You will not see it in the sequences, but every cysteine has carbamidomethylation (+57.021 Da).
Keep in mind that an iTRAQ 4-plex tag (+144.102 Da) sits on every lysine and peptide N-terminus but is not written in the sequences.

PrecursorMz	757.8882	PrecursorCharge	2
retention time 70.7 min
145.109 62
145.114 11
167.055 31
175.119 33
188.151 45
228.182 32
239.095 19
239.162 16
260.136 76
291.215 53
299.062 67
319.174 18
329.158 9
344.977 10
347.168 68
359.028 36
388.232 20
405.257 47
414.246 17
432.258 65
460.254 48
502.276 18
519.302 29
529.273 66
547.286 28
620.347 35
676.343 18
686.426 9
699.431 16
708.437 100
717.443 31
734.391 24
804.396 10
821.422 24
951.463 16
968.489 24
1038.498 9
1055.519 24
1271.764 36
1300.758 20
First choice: DSLSFSNTNNK (99%)
Molecular formula: C58[13C]6H103N17[15N]2O23
Precursor error: +0.1 ppm
Intensity explained: 60%
Organism: Mus musculus
Order taken from the database: none
Matched peaks: 291.215: y1 +K, 405.257: y2 +N, 519.302: y3 +N, 620.347: y4 +T, 734.391: y5 +N, 821.422: y6 +S, 968.489: y7 +F, 1055.519: y8 +S, 260.136: b1 +D, 347.168: b2 +S, 460.254: b3 +L, 547.286: b4 +S, 388.232: y2-NH3, 502.276: y3-NH3, 804.396: y6-NH3, 951.463: y7-NH3, 1038.498: y8-NH3, 329.158: b2-H2O, 529.273: b4-H2O, 676.343: b5-H2O, 319.174: a2, 432.258: a3, 145.109: intact tag

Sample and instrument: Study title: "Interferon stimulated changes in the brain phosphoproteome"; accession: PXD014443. The sample derives from Mus musculus. Experimental condition: material: primary astrocytes; extract: singly phosphorylated peptides; fraction: 2. enzyme=trypsin. Recorded on Q Exactive.